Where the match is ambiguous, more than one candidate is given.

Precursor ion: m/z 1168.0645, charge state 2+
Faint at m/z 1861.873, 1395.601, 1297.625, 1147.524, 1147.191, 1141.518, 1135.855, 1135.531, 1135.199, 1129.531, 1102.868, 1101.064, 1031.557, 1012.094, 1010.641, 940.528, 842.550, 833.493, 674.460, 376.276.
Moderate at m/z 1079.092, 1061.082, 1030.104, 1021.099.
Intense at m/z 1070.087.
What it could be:
#1 [+229.1629]-SK[+229.1629]S[+79.9663]VS[+79.9663]VS[+79.9663]ENETIK[+229.1629] (more likely than not, 75%)
#2 [+229.1629]-S[+79.9663]K[+229.1629]SVS[+79.9663]VS[+79.9663]ENETIK[+229.1629] (less likely, 10%)
#3 none of these (less likely, 15%)
Neutral mass: 2334.114 Da
Peak assignments, assuming the first:
y1: 376.276
b2: 674.460
y5: 833.493
b4-98: 842.550
b4: 940.528
y7-98: 1031.557
y7: 1129.531
y9-98: 1297.625
y9: 1395.601
b12-98: 1861.873

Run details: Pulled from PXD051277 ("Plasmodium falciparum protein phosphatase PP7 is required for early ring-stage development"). The sample comes from Plasmodium falciparum 3D7. Proteins were subjected to digestion with trypsin. Instrument: Orbitrap Eclipse; fragmentation: CID.